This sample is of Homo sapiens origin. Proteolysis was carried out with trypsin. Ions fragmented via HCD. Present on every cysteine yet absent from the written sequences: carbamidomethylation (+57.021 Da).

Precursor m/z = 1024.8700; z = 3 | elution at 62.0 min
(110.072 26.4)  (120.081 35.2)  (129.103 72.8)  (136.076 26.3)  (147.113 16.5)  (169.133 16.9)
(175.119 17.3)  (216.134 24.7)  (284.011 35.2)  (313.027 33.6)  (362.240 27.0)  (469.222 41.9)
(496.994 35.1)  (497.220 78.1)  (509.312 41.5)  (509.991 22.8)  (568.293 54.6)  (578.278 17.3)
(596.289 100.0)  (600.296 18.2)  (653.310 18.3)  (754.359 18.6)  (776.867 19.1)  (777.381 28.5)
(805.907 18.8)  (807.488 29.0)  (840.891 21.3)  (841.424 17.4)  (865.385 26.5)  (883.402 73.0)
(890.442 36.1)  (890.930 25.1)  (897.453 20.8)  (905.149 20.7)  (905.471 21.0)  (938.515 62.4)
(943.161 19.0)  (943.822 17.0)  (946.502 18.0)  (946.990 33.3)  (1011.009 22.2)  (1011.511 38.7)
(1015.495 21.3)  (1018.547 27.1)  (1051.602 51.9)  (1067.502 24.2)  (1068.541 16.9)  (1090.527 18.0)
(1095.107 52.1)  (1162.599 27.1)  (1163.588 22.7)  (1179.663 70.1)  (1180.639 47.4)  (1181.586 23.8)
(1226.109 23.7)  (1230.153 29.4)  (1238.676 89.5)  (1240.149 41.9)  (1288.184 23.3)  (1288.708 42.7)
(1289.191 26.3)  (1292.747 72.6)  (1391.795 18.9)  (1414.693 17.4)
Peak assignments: 110.072 imm H; 120.081 imm F; 129.103 y1-H2O; 147.113 y1; 216.134 int(SK); 362.240 y3; 469.222 a4; 497.220 b4; 509.312 y4; 568.293 a5; 578.278 b5-H2O; 596.289 b5; 653.310 b6; 754.359 b7; 776.867 b14++; 807.488 y7; 840.891 b15++; 865.385 b8-H2O; 883.402 b8; 890.442 b16++; 938.515 y8; 943.161 y25+++; 946.502 y16++; 946.990 b17++; 1011.009 b18++; 1011.511 b18++ isotope; 1018.547 prec-H2O+++; 1051.602 y9; 1067.502 b10; 1095.107 y19++; 1179.663 y10; 1181.586 b21-NH3++; 1230.153 y22-NH3++; 1238.676 y22++; 1288.184 y23++; 1292.747 y11; 1391.795 y12
Candidate peptides:
- LMDHVGTEPSIKEDQVIQLMNAIFSKK as its M+1 isotope (prob. 0.90)
Mods: none | Molecular formula: C135H223N35O42S2 | Share of listed intensity explained: 68% | Bond coverage: 18 of 26 | Protein: Dolichyl-diphosphooligosaccharide--protein glycosyltransferase subunit 2 (RPN2, P04844) | Location: 218-244 | Protein's organism: Homo sapiens | Residues the ladder does not order: L1-M2, D3-H4, P9-S10, K12-D14, N21-I23, S25-K26